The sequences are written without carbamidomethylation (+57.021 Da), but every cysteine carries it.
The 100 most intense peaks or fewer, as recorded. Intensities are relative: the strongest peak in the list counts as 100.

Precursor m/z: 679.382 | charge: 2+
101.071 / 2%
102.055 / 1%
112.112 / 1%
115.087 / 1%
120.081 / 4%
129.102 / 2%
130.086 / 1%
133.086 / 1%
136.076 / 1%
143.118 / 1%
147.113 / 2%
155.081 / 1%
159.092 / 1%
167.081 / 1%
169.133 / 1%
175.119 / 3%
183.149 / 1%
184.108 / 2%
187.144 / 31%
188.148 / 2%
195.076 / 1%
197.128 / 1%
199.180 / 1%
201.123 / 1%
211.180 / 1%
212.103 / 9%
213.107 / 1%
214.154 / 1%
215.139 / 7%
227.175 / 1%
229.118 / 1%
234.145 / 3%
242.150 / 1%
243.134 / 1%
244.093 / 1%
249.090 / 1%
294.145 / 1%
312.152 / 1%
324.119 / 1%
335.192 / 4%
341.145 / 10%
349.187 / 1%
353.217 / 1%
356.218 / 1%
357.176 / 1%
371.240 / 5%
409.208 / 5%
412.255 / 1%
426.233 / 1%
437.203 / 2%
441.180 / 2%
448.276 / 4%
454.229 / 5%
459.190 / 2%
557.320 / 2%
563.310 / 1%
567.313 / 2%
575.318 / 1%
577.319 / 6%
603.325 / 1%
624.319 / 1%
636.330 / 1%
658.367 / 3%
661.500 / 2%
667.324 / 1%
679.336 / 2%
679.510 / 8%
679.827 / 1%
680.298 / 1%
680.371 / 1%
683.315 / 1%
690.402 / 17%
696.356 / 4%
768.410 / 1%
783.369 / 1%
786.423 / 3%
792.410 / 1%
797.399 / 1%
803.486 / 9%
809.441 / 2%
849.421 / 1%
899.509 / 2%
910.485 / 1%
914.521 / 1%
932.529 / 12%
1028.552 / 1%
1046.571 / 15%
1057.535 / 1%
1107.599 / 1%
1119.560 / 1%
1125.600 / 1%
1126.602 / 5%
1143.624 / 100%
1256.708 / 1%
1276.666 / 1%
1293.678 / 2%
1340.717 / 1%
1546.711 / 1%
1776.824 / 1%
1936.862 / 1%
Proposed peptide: TLPNEILEITSK
Conf.: near certain
Other possibilities: n/a
Theoretical neutral mass: 1356.7500 Da | Share of listed intensity explained: 78% | Backbone bonds with an ion: 11 of 11 | Specificity: one end was not made by the enzyme
Assigned peaks: {"102.06": "Imm-E", "129.10": "y1-H2O+", "130.09": "y1-NH3+", "147.11": "y1+", "184.11": "int(PN-CO)", "187.14": "a2+", "188.15": "a2+ 13C", "197.13": "b2-H2O+", "199.18": "int(IL-CO)", "212.10": "int(PN)", "213.11": "int(PN) 13C", "215.14": "b2+", "227.18": "int(IL)", "234.15": "y2+", "243.13": "int(EI)", "244.09": "int(NE)", "335.19": "y3+", "341.15": "int(PNE)", "356.22": "int(EIL)", "357.18": "int(NEI)", "409.21": "b4-NH3+", "426.23": "b4+", "448.28": "y4+", "454.23": "int(LPNE)", "563.31": "y10-H2O++", "567.31": "int(PNEIL)", "577.32": "y5+", "690.40": "y6+", "696.36": "int(PNEILE)", "803.49": "y7+", "910.49": "b8+", "914.52": "y8-H2O+", "932.53": "y8+", "1028.55": "y9-H2O+", "1046.57": "y9+", "1107.60": "b10-NH3+", "1126.60": "y10-NH3+", "1143.62": "y10+", "1256.71": "y11+"}

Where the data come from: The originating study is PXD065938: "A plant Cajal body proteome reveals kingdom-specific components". Taxon: Nicotiana benthamiana. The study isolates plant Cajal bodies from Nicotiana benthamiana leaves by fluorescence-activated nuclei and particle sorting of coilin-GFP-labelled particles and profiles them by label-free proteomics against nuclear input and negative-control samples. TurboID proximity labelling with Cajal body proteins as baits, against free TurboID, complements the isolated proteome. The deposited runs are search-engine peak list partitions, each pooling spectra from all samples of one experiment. The digesting enzyme was trypsin. Note that fragments of known charge are reported as if singly charged.